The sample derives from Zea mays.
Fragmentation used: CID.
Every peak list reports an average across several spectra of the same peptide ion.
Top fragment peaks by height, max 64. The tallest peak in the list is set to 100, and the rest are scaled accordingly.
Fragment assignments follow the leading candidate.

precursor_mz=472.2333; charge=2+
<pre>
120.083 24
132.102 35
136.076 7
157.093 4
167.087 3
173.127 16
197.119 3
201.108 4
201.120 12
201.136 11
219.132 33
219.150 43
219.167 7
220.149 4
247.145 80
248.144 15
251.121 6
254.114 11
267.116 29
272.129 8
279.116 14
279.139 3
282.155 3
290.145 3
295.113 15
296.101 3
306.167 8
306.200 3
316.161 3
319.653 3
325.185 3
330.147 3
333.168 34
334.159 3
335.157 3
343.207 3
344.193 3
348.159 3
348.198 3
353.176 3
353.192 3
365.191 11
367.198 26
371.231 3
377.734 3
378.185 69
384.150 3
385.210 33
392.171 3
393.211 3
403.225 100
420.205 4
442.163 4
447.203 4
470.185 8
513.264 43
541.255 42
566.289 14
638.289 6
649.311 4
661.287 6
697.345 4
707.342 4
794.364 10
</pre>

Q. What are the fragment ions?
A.
ion	m/z
immonium F	120.083
y_1+	132.102
immonium Y	136.076
y_2-H2O+	201.120
y_2+	219.132
a_2+	219.150
a_2+ 13C	220.149
b_2+	247.145
b_2+ 13C	248.144
internal FM-CO	251.121
internal PSS-H2O	254.114
internal MY-CO	267.116
internal PSS	272.129
internal FM	279.116
internal MY	295.113
y_3+	306.167
internal YPS-H2O	330.147
internal YPS	348.159
b_3+	378.185
y_4-H2O+	385.210
internal MYP	392.171
y_4+	403.225
b_4+	541.255
y_5+	566.289
b_5+	638.289
y_6+	697.345
b_6-H2O+	707.342
b_7-H2O+	794.364

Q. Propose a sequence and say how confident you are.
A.
#1 VFMYPSSI (prob. 99%)

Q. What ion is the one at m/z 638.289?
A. The ion observed at m/z 638.289 is b_5+. It represents the first 5 residues (VFMYP), charge 1+.

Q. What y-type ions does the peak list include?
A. y1, y2, y3, y4, y5 and y6.

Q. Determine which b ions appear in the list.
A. b2, b3, b4 and b5.